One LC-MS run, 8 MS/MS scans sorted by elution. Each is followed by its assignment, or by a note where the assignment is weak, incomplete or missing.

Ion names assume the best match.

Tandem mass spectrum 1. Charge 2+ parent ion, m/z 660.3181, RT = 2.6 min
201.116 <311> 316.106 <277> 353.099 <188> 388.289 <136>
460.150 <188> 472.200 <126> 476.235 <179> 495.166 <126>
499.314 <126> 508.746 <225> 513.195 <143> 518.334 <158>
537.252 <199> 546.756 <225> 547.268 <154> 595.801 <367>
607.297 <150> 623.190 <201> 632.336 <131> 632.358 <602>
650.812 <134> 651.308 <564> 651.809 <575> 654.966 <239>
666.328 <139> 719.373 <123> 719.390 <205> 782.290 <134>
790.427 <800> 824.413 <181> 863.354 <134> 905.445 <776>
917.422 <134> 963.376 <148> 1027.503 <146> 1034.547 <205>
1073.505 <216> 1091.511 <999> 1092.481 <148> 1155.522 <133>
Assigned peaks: y3 388.289; y5 632.358; y6 719.390; y7 790.427; y8 905.445; y10 1091.511; y11^2 595.801; y4-H2O 499.314; y9-H2O^2 508.746; y10-H2O 1073.505; y10-H2O^2 537.252; b11-H2O 1155.522; precursor-H2O^2 651.308; precursor-NH3^2 651.809
Top hit: EVGEDASDEKLK [99%]
Precursor error: -2.7 ppm

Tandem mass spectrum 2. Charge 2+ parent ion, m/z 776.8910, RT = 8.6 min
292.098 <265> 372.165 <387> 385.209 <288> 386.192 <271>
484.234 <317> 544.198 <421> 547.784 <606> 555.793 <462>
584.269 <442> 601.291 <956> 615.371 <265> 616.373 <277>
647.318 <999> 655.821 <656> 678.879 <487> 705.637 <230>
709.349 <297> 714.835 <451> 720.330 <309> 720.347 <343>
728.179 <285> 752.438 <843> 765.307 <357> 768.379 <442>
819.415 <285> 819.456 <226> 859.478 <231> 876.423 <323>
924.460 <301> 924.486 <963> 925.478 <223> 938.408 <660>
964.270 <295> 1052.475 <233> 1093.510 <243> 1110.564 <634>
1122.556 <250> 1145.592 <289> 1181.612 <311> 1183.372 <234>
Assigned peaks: y5 615.371; y6 752.438; y8 924.486; y9 1110.564; y9^2 555.793; y10 1181.612; y11^2 655.821; y12^2 720.347; b8 938.408; y11-NH3^2 647.318; precursor-NH3^2 768.379
Top hit: LEEAWGDHLVQQK [99%]
Precursor error: -0.5 ppm

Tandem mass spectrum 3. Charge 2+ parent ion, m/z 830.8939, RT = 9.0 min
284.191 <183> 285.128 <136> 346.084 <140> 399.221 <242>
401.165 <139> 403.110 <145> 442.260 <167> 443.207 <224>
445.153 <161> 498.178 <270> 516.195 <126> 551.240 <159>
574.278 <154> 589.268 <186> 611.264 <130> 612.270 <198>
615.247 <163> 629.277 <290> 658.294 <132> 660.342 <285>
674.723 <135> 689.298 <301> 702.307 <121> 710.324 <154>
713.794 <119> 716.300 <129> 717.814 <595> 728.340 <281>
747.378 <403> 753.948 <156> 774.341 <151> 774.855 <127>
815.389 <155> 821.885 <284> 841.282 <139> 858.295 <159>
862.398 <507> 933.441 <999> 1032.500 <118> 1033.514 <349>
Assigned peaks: y6 660.342; y7 747.378; y8 862.398; y9 933.441; y10 1032.500; y11^2 574.278; y13^2 689.298; y14^2 717.814; y15^2 774.341; b4 399.221; b6 629.277; b7 728.340; b6-H2O 611.264; b7-H2O 710.324; precursor-H2O^2 821.885; internal-DDD 346.084; internal-LGDD 401.165; internal-GDDD 403.110; internal-DDDV 445.153
Top hit: LLGDDDVADSSAFHAK [99%]
Precursor error: -0.5 ppm

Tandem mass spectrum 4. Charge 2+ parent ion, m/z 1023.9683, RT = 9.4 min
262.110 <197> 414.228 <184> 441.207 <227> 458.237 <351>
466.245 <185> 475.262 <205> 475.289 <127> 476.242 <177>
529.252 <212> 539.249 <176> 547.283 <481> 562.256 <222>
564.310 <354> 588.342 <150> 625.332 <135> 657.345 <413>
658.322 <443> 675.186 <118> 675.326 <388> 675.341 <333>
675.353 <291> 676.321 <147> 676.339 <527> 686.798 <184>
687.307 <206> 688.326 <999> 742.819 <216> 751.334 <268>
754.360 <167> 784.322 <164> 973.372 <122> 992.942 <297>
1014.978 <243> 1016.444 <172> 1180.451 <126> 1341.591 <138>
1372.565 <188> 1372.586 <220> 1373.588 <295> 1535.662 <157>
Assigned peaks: y6 688.326; y12 1372.586; y12^2 686.798; b4 476.242; b5 547.283; b6 675.341; b4-H2O 458.237; b12-H2O 1341.591; internal-LTAQ 414.228; y12+i 1373.588
Top hit: FNLTAQPQNEDTPDVSDR [60%]

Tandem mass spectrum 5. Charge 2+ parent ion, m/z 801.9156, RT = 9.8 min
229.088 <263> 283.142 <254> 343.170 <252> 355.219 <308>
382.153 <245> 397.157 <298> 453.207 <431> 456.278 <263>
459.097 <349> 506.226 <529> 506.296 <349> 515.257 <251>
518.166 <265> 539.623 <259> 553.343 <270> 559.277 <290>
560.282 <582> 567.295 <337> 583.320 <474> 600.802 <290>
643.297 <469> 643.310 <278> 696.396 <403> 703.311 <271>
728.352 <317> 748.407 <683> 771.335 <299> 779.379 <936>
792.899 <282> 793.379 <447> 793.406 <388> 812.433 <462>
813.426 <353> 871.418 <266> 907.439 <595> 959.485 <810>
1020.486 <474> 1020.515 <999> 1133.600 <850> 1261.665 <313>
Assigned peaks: y7 779.379; y8 907.439; y9 1020.515; y10 1133.600; y10^2 567.295; y11 1261.665; b5 583.320; b6 696.396; b4-NH3 453.207; precursor-NH3^2 793.406
Top hit: NNLQIIQSSSEIEK [90%]
Precursor error: -5.9 ppm

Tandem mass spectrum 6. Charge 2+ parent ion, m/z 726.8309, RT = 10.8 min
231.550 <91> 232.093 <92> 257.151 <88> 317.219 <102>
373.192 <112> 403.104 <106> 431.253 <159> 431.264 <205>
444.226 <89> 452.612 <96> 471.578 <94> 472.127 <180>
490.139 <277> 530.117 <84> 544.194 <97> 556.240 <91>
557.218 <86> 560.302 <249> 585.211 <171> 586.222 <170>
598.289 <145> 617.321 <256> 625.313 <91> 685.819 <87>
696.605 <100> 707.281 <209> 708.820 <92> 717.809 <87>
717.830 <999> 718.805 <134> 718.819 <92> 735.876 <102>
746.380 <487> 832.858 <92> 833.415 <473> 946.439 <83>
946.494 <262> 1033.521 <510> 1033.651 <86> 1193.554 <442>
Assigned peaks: y3 317.219; y5 431.264; y6 560.302; y7 746.380; y8 833.415; y9 946.494; y10 1033.521; y11 1193.554; b6 707.281; b3-NH3 403.104; b4-NH3 490.139; precursor-H2O^2 717.830
Top hit: QMC(cam)SLSWEGGGLK [99%]
Precursor error: -4.5 ppm

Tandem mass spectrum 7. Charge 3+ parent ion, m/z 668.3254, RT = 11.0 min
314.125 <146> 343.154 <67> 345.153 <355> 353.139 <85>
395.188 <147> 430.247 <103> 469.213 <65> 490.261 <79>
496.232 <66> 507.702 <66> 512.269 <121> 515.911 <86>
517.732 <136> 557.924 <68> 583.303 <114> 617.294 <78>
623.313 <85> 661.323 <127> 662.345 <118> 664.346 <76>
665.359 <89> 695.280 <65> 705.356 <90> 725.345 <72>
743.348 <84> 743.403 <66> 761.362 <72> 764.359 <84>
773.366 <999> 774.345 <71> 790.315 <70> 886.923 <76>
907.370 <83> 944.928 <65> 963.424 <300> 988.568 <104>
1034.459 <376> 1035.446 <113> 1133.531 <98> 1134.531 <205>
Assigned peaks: y8 963.424; y9 1034.459; y9^2 517.732; y10 1133.531; y14^2 773.366; y16^2 886.923; b3 345.153; y14-H2O^2 764.359; internal-PESVV 512.269; internal-PESVVA 583.303
Top hit: VMNLPESVVAGTHYSQDR [90%]
Precursor error: -1.7 ppm

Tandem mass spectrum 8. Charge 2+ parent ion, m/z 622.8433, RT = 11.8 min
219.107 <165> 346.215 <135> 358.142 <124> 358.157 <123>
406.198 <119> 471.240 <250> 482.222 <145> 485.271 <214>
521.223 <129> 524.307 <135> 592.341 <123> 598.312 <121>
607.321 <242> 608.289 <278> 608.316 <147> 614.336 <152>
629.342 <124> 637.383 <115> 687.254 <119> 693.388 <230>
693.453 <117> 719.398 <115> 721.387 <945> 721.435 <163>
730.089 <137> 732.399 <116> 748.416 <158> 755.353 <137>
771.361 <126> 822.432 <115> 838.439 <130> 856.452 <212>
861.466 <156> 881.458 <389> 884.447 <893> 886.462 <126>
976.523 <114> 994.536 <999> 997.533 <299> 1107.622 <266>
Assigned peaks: y4 524.307; y5 637.383; y7 881.458; y8 994.536; y9 1107.622; b6 721.387; b7 884.447; b8 997.533; y6-H2O 748.416; y8-H2O 976.523; a6 693.388; a7 856.452; precursor-NH3^2 614.336; internal-LDE 358.157; internal-ELY 406.198; internal-LLDE 471.240; internal-DELY 521.223
Top hit: HLLDELYITK [99%]
Precursor error: -7.4 ppm

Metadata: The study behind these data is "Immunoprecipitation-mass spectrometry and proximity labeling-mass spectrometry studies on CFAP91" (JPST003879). Sample from Mus musculus. Sample details: method: nanoLC-MS/MS, timsTOF Pro. The digesting enzyme was trypsin.